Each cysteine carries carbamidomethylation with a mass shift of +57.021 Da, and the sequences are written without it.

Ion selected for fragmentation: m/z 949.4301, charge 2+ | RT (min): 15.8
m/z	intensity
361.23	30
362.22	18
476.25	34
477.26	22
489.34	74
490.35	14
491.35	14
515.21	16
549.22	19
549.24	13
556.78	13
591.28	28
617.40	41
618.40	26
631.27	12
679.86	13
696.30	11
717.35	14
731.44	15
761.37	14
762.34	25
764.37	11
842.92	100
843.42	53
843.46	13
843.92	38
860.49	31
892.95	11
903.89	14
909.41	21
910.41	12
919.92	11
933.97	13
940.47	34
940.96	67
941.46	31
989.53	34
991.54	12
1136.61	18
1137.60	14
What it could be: {"NVFDDGNFEENQTQLK": 0.99}
PTMs: none; Chemical formula: C81H120N22O31; Monoisotopic mass: 1896.8490 Da; Matched intensity: 53%; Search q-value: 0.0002; Protein: Putative metabolite transport protein YDL199C (YDL199C, Q12407); Taxon: Saccharomyces cerevisiae; Order not shown by the fragments: N1-V2, G6-N7, T13-K16
Peak assignments:
| m/z | ion |
|---|---|
| 361.23 | b3 |
| 476.25 | b4 |
| 489.34 | y4 |
| 490.35 | y4 iso1 |
| 591.28 | b5 |
| 617.40 | y5 |
| 631.27 | b6-NH3 |
| 731.44 | y6 |
| 762.34 | b7 |
| 842.92 | y14++ |
| 860.49 | y7 |
| 909.41 | b8 |
| 910.41 | b8 iso1 |
| 940.47 | parent-H2O++ |
| 989.53 | y8 |
| 1136.61 | y9 |
| 1137.60 | y9 iso1 |

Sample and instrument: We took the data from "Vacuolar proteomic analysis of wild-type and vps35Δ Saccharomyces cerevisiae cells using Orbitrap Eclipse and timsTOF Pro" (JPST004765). Source species: Saccharomyces cerevisiae. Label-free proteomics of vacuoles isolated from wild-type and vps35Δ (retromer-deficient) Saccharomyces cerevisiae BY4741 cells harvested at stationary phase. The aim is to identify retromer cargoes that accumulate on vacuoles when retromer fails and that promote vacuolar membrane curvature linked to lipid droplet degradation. Experimental condition: strain: BY4741; material: isolated vacuoles; genotype: wild type; time: stationary phase. Peptides were generated by digestion with trypsin. Fragment m/z values are accurate only to about 0.5.